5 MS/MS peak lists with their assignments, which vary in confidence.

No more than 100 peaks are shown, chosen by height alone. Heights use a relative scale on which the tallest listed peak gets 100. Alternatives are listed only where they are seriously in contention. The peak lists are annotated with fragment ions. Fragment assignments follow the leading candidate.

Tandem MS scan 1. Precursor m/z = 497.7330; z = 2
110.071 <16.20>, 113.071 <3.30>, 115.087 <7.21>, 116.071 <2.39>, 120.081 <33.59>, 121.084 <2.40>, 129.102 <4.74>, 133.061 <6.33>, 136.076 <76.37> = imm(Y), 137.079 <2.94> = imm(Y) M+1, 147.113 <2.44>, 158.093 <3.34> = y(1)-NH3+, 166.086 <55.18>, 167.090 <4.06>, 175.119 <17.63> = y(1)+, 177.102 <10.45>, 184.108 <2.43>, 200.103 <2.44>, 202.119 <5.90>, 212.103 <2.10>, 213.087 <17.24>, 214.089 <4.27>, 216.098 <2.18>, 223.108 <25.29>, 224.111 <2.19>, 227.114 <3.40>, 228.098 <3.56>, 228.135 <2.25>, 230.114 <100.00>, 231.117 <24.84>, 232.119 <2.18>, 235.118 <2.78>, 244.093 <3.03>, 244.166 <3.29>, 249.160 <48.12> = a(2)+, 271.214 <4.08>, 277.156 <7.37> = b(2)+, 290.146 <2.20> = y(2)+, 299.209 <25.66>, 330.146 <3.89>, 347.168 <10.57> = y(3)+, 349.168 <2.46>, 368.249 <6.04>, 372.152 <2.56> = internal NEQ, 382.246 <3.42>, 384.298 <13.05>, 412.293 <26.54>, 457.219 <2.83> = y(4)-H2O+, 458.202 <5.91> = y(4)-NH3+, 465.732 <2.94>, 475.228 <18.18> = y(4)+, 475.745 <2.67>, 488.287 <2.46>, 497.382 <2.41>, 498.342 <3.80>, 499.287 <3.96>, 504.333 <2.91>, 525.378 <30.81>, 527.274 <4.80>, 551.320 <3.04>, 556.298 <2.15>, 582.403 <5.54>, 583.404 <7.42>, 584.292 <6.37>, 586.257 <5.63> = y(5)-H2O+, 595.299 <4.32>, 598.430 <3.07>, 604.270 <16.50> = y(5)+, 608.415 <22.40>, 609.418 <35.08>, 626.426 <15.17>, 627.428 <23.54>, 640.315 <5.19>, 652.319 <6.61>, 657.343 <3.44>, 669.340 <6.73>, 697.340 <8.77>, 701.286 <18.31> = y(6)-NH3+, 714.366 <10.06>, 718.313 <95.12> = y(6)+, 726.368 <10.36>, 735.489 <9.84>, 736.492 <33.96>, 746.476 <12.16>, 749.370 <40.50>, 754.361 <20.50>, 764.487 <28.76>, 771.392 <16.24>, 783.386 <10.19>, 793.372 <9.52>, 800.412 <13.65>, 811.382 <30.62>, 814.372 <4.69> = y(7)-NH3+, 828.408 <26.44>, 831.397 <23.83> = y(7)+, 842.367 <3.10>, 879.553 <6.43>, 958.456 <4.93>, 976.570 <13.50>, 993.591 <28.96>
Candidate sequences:
  YLNEQGDR [confident]
Monoisotopic mass: 993.4516 Da | Specificity: one end was not made by the enzyme

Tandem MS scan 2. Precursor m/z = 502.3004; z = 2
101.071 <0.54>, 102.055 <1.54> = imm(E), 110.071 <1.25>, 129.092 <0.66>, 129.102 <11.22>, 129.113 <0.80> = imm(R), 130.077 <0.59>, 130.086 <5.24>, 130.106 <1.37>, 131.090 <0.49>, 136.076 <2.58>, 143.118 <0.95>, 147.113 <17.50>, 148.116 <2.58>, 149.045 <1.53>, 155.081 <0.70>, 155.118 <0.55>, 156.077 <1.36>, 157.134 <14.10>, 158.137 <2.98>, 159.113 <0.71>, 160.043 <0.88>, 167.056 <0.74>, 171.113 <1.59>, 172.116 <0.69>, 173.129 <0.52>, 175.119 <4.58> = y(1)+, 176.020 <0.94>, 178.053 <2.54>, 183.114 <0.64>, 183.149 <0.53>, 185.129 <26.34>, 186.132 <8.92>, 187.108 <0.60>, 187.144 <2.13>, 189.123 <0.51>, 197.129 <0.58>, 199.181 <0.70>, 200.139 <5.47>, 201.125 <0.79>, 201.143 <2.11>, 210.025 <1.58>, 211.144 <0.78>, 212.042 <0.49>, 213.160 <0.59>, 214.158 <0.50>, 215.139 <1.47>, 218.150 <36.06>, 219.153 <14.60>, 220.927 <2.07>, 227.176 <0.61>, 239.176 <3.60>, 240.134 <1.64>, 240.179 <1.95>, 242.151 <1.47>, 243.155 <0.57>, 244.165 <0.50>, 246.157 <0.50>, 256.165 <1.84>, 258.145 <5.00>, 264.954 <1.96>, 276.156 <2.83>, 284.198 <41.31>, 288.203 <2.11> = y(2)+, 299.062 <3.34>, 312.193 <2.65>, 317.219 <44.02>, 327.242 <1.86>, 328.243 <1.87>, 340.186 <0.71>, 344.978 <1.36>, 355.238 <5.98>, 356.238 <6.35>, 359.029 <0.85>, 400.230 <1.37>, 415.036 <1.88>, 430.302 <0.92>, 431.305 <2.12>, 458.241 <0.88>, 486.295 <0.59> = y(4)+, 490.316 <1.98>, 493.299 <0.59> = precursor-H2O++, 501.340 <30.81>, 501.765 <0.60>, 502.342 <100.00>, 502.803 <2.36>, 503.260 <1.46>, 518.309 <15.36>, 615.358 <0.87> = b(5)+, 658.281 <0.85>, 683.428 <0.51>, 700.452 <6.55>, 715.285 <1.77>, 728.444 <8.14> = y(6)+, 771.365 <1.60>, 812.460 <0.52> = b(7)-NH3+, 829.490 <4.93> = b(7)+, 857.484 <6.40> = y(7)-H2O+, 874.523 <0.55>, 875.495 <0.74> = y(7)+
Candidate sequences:
  KFLEPTLR [likely]

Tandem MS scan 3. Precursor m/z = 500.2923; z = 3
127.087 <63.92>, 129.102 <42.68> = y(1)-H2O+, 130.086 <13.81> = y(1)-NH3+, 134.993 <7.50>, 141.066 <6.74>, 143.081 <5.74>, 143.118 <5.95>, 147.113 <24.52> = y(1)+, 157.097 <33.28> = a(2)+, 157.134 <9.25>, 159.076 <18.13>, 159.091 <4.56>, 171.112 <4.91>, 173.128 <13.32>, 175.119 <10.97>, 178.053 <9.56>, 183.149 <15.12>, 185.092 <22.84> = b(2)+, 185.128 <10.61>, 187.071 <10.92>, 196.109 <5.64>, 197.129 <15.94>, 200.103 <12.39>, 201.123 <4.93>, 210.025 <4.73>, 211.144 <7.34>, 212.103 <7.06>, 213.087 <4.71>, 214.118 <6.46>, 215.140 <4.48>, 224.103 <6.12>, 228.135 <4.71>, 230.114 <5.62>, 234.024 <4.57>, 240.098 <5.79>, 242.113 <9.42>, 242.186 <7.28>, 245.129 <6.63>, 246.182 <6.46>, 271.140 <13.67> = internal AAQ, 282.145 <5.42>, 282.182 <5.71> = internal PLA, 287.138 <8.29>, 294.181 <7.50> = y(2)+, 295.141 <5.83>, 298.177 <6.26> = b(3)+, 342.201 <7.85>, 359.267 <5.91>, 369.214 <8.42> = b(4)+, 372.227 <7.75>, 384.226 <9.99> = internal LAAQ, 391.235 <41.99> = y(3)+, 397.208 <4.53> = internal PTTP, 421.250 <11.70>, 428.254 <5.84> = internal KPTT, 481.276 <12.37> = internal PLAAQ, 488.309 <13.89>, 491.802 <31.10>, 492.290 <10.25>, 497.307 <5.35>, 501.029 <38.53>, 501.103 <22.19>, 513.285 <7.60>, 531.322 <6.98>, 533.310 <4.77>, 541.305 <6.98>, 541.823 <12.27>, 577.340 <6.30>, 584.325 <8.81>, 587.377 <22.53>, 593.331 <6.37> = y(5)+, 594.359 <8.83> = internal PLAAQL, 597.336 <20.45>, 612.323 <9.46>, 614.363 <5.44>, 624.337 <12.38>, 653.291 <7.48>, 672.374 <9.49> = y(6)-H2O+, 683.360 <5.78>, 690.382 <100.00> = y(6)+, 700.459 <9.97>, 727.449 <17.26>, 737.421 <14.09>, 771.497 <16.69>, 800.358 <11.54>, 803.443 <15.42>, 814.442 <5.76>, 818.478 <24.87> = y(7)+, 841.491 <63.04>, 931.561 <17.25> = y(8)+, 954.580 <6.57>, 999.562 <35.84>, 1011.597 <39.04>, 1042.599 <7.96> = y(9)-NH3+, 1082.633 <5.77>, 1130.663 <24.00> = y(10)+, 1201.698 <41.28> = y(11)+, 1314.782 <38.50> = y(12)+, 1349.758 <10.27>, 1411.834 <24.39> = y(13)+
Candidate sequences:
  SPLAAQLKPTTPFK [confident]
Monoisotopic mass: 1497.8555 Da | Specificity: one end was not made by the enzyme

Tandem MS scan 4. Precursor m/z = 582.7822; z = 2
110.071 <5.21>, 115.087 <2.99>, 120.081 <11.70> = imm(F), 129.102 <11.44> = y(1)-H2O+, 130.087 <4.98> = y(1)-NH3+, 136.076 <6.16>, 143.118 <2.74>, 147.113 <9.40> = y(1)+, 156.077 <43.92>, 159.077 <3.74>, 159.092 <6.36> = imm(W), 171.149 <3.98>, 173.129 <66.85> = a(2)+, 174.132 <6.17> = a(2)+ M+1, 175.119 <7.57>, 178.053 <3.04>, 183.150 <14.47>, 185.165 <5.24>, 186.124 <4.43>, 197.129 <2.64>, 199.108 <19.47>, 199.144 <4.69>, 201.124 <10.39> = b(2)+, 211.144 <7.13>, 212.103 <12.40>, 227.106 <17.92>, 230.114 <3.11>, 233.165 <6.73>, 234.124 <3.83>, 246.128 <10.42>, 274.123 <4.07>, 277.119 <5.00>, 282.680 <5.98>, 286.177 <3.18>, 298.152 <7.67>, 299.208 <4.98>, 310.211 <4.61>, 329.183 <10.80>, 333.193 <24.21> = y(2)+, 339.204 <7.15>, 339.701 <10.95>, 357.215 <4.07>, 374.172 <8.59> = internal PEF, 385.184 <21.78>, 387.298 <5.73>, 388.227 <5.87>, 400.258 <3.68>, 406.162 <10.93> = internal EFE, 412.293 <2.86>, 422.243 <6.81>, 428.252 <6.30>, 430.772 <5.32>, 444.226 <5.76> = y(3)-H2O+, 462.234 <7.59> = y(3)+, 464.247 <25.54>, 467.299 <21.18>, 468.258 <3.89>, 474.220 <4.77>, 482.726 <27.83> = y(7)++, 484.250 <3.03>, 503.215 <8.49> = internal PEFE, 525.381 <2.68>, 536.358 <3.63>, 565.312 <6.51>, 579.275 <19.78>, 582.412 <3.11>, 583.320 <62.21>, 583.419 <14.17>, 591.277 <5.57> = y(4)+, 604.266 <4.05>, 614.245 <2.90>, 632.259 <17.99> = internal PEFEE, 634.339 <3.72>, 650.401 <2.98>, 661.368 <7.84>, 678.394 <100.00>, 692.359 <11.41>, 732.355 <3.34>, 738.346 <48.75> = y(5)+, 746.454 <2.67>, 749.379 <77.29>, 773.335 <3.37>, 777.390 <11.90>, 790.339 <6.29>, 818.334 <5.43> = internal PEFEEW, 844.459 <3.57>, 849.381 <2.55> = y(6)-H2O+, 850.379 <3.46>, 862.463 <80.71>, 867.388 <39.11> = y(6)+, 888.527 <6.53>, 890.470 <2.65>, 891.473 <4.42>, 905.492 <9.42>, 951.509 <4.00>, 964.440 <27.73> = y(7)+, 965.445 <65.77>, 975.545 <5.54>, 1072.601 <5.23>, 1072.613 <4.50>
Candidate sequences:
  SLPEFEEWK [confident]
Monoisotopic mass: 1163.5499 Da | Specificity: one end was not made by the enzyme

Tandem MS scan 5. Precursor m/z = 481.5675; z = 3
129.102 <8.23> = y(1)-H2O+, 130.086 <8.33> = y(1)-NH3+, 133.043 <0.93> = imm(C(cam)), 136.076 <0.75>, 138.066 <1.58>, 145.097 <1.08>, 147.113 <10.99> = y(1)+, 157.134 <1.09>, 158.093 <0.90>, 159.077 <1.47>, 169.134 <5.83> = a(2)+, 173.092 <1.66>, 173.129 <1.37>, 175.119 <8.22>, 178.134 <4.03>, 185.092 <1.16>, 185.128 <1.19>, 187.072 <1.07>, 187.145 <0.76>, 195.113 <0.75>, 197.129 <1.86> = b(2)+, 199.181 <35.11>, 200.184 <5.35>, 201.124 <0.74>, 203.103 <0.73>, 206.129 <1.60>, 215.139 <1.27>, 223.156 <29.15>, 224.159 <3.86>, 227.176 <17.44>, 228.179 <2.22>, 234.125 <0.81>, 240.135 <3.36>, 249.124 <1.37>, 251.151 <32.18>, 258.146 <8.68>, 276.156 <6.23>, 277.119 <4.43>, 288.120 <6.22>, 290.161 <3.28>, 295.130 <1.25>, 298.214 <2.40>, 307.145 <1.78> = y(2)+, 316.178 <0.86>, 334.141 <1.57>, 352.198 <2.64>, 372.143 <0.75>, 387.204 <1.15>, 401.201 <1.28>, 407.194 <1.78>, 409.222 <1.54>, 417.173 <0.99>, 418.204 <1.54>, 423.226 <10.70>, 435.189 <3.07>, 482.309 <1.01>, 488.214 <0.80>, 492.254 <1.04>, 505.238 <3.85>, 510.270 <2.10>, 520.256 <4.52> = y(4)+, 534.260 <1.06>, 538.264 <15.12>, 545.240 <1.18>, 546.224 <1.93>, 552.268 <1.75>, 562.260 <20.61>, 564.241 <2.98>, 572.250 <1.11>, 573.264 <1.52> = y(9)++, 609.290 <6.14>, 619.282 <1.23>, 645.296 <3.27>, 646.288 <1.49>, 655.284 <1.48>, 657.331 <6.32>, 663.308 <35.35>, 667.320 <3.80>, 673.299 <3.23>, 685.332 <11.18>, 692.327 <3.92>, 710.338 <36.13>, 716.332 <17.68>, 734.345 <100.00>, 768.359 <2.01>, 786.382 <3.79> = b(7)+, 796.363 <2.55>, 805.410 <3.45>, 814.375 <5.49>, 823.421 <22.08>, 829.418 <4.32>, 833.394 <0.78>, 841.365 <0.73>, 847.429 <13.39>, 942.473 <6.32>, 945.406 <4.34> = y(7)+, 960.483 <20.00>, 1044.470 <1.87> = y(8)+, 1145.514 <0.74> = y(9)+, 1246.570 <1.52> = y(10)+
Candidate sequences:
  PVTTVC[Carbamidomethyl]QHNVC[Carbamidomethyl]K [probable]
Monoisotopic mass: 1441.6806 Da

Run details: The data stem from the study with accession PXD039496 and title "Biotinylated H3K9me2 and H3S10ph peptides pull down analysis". Source organism: Mus musculus. Mouse spermatogonial stem cells were differentiated in vitro for 48 h by co-culture with testicular somatic cells, and lysates were used for pull-down with biotinylated histone H3 peptides. Unmodified H3, H3K9me2 and H3S10ph peptide baits (three replicates each) were compared to identify modification-specific binding proteins. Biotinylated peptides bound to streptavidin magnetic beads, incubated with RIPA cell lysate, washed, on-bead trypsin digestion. Enzyme used for proteolysis: trypsin. Instrument: Orbitrap Fusion Lumos. The peak lists were processed by MaxQuant, which moves fragments of known charge to their 1+ m/z.